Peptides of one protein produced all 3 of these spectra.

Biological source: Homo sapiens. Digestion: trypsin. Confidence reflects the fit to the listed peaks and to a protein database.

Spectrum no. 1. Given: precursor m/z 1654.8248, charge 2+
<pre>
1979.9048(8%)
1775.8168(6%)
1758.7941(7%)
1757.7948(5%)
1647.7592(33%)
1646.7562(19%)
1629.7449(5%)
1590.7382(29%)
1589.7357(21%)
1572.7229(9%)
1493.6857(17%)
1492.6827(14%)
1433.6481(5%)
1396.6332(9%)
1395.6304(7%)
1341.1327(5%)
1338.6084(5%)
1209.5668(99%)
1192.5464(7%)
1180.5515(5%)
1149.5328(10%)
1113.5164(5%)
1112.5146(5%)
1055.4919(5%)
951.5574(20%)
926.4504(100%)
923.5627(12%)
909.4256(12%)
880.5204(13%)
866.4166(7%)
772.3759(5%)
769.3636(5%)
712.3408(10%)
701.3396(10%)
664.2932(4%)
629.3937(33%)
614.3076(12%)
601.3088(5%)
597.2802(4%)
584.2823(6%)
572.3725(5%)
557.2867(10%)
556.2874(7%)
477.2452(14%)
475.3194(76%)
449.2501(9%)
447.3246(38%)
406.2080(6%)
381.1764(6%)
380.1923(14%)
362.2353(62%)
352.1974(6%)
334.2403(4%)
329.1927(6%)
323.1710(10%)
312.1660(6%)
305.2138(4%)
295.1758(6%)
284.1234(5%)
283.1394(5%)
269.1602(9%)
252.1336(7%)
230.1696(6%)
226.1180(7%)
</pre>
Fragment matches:
  329.1927 y3
  557.2867 y5
  614.3076 y6
  701.3396 y7
  772.3759 y8
  926.4504 y10
  1055.4919 y11
  1112.5146 y12
  1209.5668 y13
  1338.6084 y14
  1395.6304 y15
  1492.6827 y16
  1589.7357 y17
  1646.7562 y18
  362.2353 b1
  475.3194 b2
  572.3725 b3
  629.3937 b4
  880.5204 b7
  951.5574 b8
  312.1660 y3-NH3
  597.2802 y6-NH3
  909.4256 y10-NH3
  1192.5464 y13-NH3
  1572.7229 y17-NH3
  1629.7449 y18-NH3
  1757.7948 y19-NH3
  334.2403 a1
  447.3246 a2
  923.5627 a8
  226.1180 internal-PQ
  252.1336 internal-PGP
  283.1394 internal-GPQ
  284.1234 internal-PGE
  323.1710 internal-PPGA
  380.1923 internal-PGPQ
  381.1764 internal-PPGE
  406.2080 internal-PGPPG
  477.2452 internal-PGPPGA
  584.2823 internal-PGPQGF
  305.2138 cleaved tag
  1113.5164 y12 M+1
  1396.6332 y15 M+1
  1493.6857 y16 M+1
  1590.7382 y17 M+1
  1647.7592 y18 M+1
  1758.7941 y19-NH3 M+1
Suggested sequence: [TMTpro]-GLPGPPGAPGPQGFQGPPGEPGEPGASGPMGPR
Reliability: 99%

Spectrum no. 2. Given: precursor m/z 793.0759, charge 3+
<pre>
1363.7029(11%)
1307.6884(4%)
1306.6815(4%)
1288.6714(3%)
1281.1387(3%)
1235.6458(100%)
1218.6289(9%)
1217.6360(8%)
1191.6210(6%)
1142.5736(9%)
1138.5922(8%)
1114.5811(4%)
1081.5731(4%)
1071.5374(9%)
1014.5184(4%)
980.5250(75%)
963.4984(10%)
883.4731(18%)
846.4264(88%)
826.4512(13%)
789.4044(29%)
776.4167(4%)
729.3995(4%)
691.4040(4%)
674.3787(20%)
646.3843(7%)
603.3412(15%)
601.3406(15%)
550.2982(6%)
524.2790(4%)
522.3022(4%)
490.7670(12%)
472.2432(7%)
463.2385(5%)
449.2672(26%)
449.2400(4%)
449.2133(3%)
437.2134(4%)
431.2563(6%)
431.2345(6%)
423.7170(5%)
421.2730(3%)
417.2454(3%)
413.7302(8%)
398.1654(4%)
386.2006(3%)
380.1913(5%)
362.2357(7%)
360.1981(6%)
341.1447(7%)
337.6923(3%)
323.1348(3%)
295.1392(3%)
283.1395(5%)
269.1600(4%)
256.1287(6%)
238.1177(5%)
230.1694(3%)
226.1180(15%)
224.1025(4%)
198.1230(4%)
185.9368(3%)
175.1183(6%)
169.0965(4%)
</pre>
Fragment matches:
  175.1183 y1
  360.1981 y3
  431.2345 y4
  601.3406 y6
  729.3995 y7
  826.4512 y8
  413.7302 y8++
  883.4731 y9
  980.5250 y10
  490.7670 y10++
  1081.5731 y11
  1138.5922 y12
  1235.6458 y13
  1306.6815 y14
  1363.7029 y15
  362.2357 b1
  449.2672 b2
  603.3412 b4
  674.3787 b5
  789.4044 b6
  846.4264 b7
  1014.5184 b9
  1071.5374 b10
  1142.5736 b11
  963.4984 y10-NH3
  1217.6360 y13-H2O
  1218.6289 y13-NH3
  1288.6714 y14-H2O
  431.2563 b2-H2O
  421.2730 a2
  646.3843 a5
  1114.5811 a11
  169.0965 internal-PA
  198.1230 internal-PQ-CO
  226.1180 internal-PQ
  238.1177 internal-PGT-H2O
  256.1287 internal-PGT
  283.1395 internal-GPQ
  341.1447 internal-PGAD
  380.1913 internal-PGPQ
  398.1654 internal-PGADG
  437.2134 internal-PGPQG
  524.2790 internal-PQGIAG
  550.2982 internal-PGPQGI
  1307.6884 y14 M+1
Suggested sequence: [TMTpro]-GSPGADGPAGAPGTPGPQGIAGQR
Reliability: 99%

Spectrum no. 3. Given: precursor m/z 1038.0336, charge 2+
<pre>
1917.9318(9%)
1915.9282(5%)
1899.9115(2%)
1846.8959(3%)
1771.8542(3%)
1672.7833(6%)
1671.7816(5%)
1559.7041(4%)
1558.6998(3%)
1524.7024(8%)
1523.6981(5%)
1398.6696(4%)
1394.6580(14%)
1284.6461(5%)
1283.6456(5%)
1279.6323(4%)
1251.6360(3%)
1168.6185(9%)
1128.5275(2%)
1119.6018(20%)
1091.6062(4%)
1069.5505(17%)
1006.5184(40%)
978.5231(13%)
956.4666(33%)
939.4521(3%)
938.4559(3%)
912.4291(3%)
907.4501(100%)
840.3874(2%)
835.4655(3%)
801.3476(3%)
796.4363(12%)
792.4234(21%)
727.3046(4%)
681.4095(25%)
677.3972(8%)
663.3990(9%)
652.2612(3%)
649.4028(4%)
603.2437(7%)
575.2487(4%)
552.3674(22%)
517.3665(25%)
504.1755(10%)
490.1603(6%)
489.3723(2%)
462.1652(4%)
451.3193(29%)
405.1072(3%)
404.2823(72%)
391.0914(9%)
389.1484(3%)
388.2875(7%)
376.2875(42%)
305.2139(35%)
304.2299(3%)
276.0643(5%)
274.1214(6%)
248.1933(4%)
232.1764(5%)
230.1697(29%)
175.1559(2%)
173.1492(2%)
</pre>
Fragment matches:
  451.3193 y1
  552.3674 y2
  681.4095 y3
  796.4363 y4
  956.4666 y5
  1069.5505 y6
  1168.6185 y7
  1283.6456 y8
  1398.6696 y9
  1558.6998 y10
  1671.7816 y11
  404.2823 b1
  517.3665 b2
  677.3972 b3
  792.4234 b4
  907.4501 b5
  1006.5184 b6
  1119.6018 b7
  1279.6323 b8
  1394.6580 b9
  1523.6981 b10
  663.3990 y3-H2O
  938.4559 y5-H2O
  376.2875 a1
  489.3723 a2
  649.4028 a3
  978.5231 a6
  1091.6062 a7
  1251.6360 a8
  274.1214 internal-LC[Carbamidomethyl]
  276.0643 internal-C[Carbamidomethyl]D
  389.1484 internal-LC[Carbamidomethyl]D
  391.0914 internal-C[Carbamidomethyl]DD
  405.1072 internal-C[Carbamidomethyl]DE
  490.1603 internal-C[Carbamidomethyl]DDV
  504.1755 internal-LC[Carbamidomethyl]DD
  305.2139 cleaved tag
  939.4521 y5-H2O M+1
  1284.6461 y8 M+1
  1524.7024 b10 M+1
  1559.7041 y10 M+1
  1672.7833 y11 M+1
Suggested sequence: [TMTpro]-VLC[Carbamidomethyl]DDVIC[Carbamidomethyl]DETK[TMTpro]
Reliability: 99%

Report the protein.
Collagen alpha-1(I) chain (COL1A1, P02452).

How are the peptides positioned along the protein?
VLCDDVICDETK (68-79), GLPGPPGAPGPQGFQGPPGEPGEPGASGPMGPR (188-220), GSPGADGPAGAPGTPGPQGIAGQR (935-958).

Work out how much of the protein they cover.
69 of 1464 residues; coverage 5%.